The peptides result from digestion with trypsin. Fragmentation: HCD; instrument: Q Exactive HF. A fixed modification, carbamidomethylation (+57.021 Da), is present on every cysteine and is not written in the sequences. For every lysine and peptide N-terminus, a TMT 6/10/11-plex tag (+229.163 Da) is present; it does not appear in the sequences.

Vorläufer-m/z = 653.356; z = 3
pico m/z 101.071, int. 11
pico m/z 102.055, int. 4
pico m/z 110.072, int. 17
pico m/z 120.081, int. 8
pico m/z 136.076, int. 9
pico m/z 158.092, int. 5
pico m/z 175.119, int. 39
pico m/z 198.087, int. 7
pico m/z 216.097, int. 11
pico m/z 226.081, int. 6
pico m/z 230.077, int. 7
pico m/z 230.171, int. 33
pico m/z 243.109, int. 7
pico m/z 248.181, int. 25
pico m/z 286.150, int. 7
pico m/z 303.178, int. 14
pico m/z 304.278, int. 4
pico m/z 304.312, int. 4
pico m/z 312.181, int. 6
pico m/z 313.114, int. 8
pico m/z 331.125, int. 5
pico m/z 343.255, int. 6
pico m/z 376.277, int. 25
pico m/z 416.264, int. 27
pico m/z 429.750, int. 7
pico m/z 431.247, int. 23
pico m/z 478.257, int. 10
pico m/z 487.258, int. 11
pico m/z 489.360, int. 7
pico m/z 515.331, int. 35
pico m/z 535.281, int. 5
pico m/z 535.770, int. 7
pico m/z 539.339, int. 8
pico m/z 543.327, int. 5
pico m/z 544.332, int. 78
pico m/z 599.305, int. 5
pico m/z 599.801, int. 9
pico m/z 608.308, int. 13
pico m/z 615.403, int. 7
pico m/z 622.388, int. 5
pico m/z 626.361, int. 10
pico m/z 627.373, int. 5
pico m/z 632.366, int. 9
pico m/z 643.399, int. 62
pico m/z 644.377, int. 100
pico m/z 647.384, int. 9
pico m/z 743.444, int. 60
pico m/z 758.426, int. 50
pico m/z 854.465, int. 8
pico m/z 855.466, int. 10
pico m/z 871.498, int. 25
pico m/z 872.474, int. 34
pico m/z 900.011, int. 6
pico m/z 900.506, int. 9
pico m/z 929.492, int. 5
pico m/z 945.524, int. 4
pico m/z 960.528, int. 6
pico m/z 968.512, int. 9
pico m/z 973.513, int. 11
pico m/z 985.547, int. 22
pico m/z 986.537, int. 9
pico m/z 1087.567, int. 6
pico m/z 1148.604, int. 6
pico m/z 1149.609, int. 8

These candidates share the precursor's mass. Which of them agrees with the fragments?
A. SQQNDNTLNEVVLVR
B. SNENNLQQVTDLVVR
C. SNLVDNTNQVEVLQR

Candidate C: SNLVDNTNQVEVLQR. Looking at matched b and y ions, we get 1 for A, 2 for B and 15 for C.

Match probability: 0.99
Annotated peaks: 101.07 Q immonium, 102.06 E immonium, 158.09 y1-NH3, 175.12 y1, 198.09 internal NT-H2O, 216.10 internal NT, 230.08 internal DN, 230.17 intact tag, 243.11 internal NQ, 286.15 y2-NH3, 303.18 y2, 313.11 internal DNT-H2O, 331.13 internal DNT, 416.26 y3, 431.25 b2, 515.33 y4, 535.28 y9-NH3++, 544.33 b3, 615.40 a4, 643.40 b4, 644.38 y5, 743.44 y6, 758.43 b5, 854.47 b6-H2O, 871.50 y7, 872.47 b6, 945.52 a7, 968.51 y8-NH3, 973.51 b7, 985.55 y8, 1087.57 b8